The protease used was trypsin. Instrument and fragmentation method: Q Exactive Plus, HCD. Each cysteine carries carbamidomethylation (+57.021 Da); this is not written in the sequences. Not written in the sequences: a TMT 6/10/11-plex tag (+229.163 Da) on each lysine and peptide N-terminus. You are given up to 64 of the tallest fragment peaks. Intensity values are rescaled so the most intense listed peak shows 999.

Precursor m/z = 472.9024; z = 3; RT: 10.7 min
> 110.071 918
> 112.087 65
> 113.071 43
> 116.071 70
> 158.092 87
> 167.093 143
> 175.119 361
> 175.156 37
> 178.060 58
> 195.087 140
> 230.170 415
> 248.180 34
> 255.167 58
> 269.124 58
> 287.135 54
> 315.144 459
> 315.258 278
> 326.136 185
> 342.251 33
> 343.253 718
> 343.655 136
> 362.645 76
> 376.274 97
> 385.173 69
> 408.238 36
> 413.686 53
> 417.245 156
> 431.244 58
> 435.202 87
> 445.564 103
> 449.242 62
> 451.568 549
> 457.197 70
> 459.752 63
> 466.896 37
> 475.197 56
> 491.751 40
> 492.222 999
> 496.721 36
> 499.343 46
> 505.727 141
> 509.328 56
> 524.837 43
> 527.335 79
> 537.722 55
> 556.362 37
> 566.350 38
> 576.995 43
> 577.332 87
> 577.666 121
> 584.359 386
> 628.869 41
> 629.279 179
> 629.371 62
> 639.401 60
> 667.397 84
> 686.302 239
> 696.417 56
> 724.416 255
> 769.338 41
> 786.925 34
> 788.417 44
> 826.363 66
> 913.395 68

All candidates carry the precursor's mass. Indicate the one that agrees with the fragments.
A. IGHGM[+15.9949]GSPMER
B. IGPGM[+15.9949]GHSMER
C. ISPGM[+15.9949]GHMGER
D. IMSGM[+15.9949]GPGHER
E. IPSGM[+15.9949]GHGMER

Answer E: IPSGM[+15.9949]GHGMER.

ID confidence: near certain
Matched peaks:
110.07  imm(H)
112.09  imm(R-NH3)
158.09  y1-NH3
167.09  internal-GH-CO
175.12  y1
195.09  internal-GH
230.17  intact tag
287.14  y2-NH3
315.14  y5++
315.26  a1
343.25  b1
343.66  y6++
435.20  y3
451.57  parent-CH4SO+++
466.90  parent-H2O+++
475.20  y4-NH3
491.75  b8++
492.22  y4
499.34  a3
505.73  y10-CH4SO++
509.33  b3-H2O
527.34  b3
537.72  y10++
556.36  a4
566.35  b4-H2O
584.36  b4
629.28  y5
667.40  b5-CH4SO
686.30  y6
724.42  b6-CH4SO
769.34  y7-CH4SO
788.42  b6
826.36  y8-CH4SO
913.40  y9-CH4SO